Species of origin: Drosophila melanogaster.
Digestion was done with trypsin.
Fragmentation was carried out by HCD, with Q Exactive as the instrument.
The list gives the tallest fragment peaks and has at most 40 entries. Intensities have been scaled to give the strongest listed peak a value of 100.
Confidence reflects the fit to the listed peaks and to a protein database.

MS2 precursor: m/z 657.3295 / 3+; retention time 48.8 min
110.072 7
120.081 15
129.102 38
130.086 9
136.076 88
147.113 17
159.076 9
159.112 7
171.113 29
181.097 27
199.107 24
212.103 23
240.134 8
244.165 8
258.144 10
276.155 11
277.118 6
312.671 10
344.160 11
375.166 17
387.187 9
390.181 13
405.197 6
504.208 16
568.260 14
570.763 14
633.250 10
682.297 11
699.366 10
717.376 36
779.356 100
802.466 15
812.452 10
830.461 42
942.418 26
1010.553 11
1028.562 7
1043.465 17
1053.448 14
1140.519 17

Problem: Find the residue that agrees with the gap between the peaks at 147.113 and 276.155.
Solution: A gap of 129.042 fits glutamate (E), residue mass 129.043.

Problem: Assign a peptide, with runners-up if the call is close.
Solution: KLDTTTGLPTYPNYEEK
Conf.: almost certain, 99%
Close rivals: -

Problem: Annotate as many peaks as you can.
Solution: y1 (147.113) | y2 (276.155) | y3 (405.197) | y4 (568.260) | y5 (682.297) | y6 (779.356) | y6^2 (390.181) | y7 (942.418) | y8 (1043.465) | y9 (1140.519) | y9^2 (570.763) | b7 (717.376) | b8 (830.461) | b10 (1028.562) | y1-18 (129.102) | y1-17 (130.086) | y2-18 (258.144) | y3-18 (387.187) | b7-18 (699.366) | b8-18 (812.452) | b10-18 (1010.553) | a8 (802.466) | internal-TG (159.076) | internal-GL (171.113) | internal-PT-18 (181.097) | internal-PT (199.107) | internal-PN (212.103) | internal-YPN (375.166) | internal-PNYE (504.208) | internal-PNYEE (633.250) | imm Y (136.076)

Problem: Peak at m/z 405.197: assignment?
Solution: At m/z 405.197 the ion is y3, which denotes the last 3 residues (EEK), charge 1+.

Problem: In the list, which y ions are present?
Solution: y1, y2, y3, y4, y5, y6, y7, y8 and y9.